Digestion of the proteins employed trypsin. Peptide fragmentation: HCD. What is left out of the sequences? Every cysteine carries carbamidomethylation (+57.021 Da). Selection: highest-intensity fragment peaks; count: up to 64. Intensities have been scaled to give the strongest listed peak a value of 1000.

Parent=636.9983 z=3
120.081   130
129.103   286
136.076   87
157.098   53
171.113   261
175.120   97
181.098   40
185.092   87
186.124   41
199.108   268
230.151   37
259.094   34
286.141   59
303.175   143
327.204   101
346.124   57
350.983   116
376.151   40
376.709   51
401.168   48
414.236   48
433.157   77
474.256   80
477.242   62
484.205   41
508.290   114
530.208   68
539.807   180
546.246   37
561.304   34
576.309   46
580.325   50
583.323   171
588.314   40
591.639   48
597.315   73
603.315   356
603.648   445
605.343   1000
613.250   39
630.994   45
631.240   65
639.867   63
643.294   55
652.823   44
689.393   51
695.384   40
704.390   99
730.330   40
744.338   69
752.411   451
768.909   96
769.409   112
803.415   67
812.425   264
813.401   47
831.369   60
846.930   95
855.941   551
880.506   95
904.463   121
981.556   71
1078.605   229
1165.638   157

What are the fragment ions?
y1 +R (175.120), y4 +GLY (508.290), y5 +P (605.343), y5^2 (303.175), y6 +F (752.411), y6^2 (376.709), y7 +K (880.506), y8 +T (981.556), y9 +P (1078.605), y9^2 (539.807), y10 +S (1165.638), y10^2 (583.323), y11^2 +I (639.867), y12^2 +E (704.390), y13^2 +E (768.909), y14^2 +S (812.425), y15^2 +S (855.941), y16^2 +P (904.463), y16^3 (603.315), b2 +TP (199.108), b3 +S (286.141), b7 (744.338), b8 +S (831.369), b12^2 (652.823), y5-NH3 (588.314), y12-H2O^2 (695.384), y14-H2O^2 (803.415), y15-H2O^2 (846.930), b2-H2O (181.098), b5-H2O (484.205), b6-H2O (613.250), a2 (171.113), prec-H2O^3 (630.994), internal-PS-CO (157.098), internal-PS (185.092), internal-TK (230.151), internal-EE (259.094), internal-PTK (327.204), internal-SEE (346.124), internal-PSSE (401.168), internal-SPTK (414.236), internal-SSEE (433.157), internal-PSSEE (530.208), internal-PSSEEI (643.294), immonium F (120.081), immonium Y (136.076), y16^3+i (603.648), y13^2+i (769.409)

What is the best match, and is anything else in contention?
TPSSEEISPTKFPGLYR [confident]